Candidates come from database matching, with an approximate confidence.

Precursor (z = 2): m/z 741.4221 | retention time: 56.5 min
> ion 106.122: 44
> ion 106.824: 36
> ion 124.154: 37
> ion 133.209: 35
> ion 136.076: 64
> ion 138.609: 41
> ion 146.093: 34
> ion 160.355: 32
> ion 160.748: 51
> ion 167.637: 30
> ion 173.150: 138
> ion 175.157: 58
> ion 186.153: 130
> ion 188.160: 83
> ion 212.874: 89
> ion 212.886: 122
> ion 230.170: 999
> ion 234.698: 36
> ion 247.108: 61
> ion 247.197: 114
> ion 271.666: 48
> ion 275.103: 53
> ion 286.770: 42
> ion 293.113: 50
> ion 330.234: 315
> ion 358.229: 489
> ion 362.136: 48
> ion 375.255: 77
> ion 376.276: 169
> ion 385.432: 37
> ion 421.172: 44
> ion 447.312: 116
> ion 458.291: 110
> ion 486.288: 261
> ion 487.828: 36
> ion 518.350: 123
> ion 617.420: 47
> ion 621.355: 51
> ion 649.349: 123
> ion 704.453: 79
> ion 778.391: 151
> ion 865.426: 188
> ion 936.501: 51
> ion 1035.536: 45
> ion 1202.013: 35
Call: (tmt)-QQYESVAAK(tmt)
Probability: 0.99
Chemical formula: C60[13C]8H110N14[15N]2O20 | Bond coverage: 8 of 8 | Source protein: Vimentin (VIM, P08670) | Protein positions: 274-282 | Organism: Homo sapiens
Identified fragments: 136.076 -> Y immonium | 230.170 -> intact tag | 275.103 -> int YE-H2O | 293.113 -> int YE | 330.234 -> a(1) | 358.229 -> b(1) | 376.276 -> y(1) | 421.172 -> int QYE | 447.312 -> y(2) | 458.291 -> a(2) | 486.288 -> b(2) | 518.350 -> y(3) | 617.420 -> y(4) | 621.355 -> a(3) | 649.349 -> b(3) | 704.453 -> y(5) | 778.391 -> b(4) | 865.426 -> b(5) | 1035.536 -> b(7)

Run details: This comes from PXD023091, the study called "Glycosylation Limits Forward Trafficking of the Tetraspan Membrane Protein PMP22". Species sampled: Homo sapiens. Sample details: strain: HEK293; material: cell lysate; treatment: anti-myc co-immunoprecipitation (PMP22 bait); extract: anti-myc immunoprecipitate; method: TMT 6-plex, MudPIT LC-MS/MS. The proteins were cleaved with trypsin. Which fragmentation method? HCD.